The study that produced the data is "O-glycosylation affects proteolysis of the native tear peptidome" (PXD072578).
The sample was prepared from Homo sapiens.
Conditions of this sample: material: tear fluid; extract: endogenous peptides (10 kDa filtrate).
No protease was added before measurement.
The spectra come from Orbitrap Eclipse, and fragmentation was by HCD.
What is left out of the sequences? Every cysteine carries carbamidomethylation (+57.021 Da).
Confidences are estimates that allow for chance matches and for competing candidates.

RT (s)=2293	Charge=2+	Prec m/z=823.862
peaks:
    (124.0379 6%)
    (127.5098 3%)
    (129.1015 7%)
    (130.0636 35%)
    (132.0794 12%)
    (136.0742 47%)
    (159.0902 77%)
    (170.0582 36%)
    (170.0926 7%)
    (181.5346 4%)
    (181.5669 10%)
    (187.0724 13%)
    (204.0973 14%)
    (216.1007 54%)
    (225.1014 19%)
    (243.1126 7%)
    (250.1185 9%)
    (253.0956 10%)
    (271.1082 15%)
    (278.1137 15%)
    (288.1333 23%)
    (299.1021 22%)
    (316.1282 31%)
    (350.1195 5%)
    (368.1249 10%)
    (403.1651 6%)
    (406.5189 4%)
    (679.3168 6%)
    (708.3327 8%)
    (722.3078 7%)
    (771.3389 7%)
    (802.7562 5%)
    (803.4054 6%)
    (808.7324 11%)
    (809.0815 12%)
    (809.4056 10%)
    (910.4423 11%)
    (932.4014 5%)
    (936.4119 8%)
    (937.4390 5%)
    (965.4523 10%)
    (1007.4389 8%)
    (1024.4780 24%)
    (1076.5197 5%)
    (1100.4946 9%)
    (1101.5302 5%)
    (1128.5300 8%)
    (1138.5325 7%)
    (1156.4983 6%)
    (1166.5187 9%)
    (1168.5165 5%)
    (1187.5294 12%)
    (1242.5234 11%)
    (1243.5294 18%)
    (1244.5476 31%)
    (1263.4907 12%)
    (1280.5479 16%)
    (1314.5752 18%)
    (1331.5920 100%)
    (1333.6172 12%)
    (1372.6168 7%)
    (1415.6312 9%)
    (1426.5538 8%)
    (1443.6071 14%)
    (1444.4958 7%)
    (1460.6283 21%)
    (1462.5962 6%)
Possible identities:
- WESGYNTRATNYNA - high, 99%
PTMs: none; Formula: C71H99N21O25; Monoisotopic mass: 1645.7121 Da; Intensity explained: 52%; From protein: Lysozyme C (LYZ, P61626); Location: 52-65; Protein's organism: Homo sapiens; Measured neutral mass: 1645.709 Da
Peaks accounted for: 204.0973: y2, 809.4056: y7, 910.4423: y8, 1024.4780: y9, 1187.5294: y10, 1244.5476: y11, 1331.5920: y12, 1460.6283: y13, 316.1282: b2, 403.1651: b3, 1166.5187: b10, 1280.5479: b11, 1443.6071: b12, 722.3078: b12++, 187.0724: y2-NH3, 1007.4389: y9-NH3, 1314.5752: y12-NH3, 288.1333: a2, 1415.6312: a12, 250.1185: int YN-CO, 278.1137: int YN, 136.0742: imm. Y, 159.0902: imm. W